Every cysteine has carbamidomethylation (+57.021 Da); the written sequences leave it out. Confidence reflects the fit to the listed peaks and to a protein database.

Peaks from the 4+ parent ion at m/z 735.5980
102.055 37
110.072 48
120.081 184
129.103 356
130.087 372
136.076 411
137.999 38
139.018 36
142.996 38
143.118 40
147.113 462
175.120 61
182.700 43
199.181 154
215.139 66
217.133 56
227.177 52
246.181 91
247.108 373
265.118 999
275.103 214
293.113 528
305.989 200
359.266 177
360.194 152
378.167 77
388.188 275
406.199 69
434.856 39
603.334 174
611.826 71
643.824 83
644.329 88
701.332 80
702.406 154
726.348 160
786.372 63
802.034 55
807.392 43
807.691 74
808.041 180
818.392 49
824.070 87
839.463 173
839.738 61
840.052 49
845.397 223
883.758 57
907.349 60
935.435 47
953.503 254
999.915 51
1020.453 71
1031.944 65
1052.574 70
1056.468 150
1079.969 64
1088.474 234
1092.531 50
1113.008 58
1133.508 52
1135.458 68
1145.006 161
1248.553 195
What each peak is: 147.113 [y1]; 246.181 [y2]; 359.266 [y3]; 603.334 [y5]; 702.406 [y6]; 839.463 [y7]; 953.503 [y8]; 1052.574 [y9]; 643.824 [y11^2]; 701.332 [y12^2]; 726.348 [y18^3]; 845.397 [y21^3]; 293.113 [b2]; 406.199 [b3]; 129.103 [y1-H2O]; 130.087 [y1-NH3]; 611.826 [y11-CH4SO^2]; 275.103 [b2-H2O]; 388.188 [b3-H2O]; 102.055 [a1]; 265.118 [a2]; 199.181 [int IL-CO]; 227.177 [int IL]; 110.072 [imm. H]; 136.076 [imm. Y]; 644.329 [y11^2+i]
Likeliest peptide: EYILEDDRYNNIDSM(+15.99)VNHVEDLVK - 99%
Elemental formula: C126H195N33O46S | Calculated mass: 2938.3655 Da | Error: -0.9 ppm | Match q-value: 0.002 | Source protein: (R)-2-hydroxy-4-methylpentanoate CoA-transferase (hadA, Q5U921) | Location: 267-290 | Precursor neutral mass: 2938.363 Da

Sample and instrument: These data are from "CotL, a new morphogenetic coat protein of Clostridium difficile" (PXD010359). The sample was sourced from Clostridioides difficile 630. Conditions of this sample: strain: 630; material: spores; extract: total spore proteins, urea 8 M. The digesting enzyme was trypsin. Fragmentation was carried out by HCD, with Q Exactive HF as the instrument.